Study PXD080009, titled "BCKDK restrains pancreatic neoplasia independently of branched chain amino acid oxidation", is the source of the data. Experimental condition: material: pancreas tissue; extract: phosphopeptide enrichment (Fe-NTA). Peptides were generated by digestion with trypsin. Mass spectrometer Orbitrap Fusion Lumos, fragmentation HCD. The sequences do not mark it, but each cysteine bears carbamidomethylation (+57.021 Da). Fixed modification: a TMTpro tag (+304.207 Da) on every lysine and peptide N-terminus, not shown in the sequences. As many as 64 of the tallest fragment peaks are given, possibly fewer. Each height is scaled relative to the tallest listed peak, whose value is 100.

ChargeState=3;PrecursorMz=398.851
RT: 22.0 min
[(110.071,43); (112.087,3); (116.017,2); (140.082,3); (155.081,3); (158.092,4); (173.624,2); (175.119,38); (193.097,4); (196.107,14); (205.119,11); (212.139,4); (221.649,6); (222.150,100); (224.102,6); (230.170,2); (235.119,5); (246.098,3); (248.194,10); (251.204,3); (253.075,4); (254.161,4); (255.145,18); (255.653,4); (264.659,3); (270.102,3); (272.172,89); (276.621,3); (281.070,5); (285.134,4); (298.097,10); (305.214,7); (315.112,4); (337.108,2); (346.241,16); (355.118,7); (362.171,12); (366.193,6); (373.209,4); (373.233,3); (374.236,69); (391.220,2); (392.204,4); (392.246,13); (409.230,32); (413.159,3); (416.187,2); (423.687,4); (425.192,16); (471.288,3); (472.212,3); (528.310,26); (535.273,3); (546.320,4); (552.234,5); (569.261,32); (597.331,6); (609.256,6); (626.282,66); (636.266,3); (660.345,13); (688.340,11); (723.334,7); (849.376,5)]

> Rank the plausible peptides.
{"S(ph)PGCHPR": "99%"}

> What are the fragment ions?
m/z 175.12: y1
m/z 272.17: y2
m/z 409.23: y3
m/z 205.12: y3++
m/z 285.13: y4++
m/z 723.33: y6
m/z 362.17: y6++
m/z 472.21: b1
m/z 569.26: b2
m/z 626.28: b3
m/z 158.09: y1-NH3
m/z 254.16: y2-H2O
m/z 255.15: y2-NH3
m/z 391.22: y3-H2O
m/z 392.20: y3-NH3
m/z 552.23: y4-NH3
m/z 276.62: y4-NH3++
m/z 609.26: y5-NH3
m/z 471.29: b2-H3PO4
m/z 528.31: b3-H3PO4
m/z 688.34: b4-H3PO4
m/z 366.19: p-H3PO4+++
m/z 155.08: int PG
m/z 235.12: int HP
m/z 270.10: int CH-CO
m/z 298.10: int CH
m/z 315.11: int PGC
m/z 355.12: int GCH
m/z 110.07: immonium H
m/z 112.09: immonium R-NH3
m/z 305.21: intact tag

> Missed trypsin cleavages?
Zero missed sites.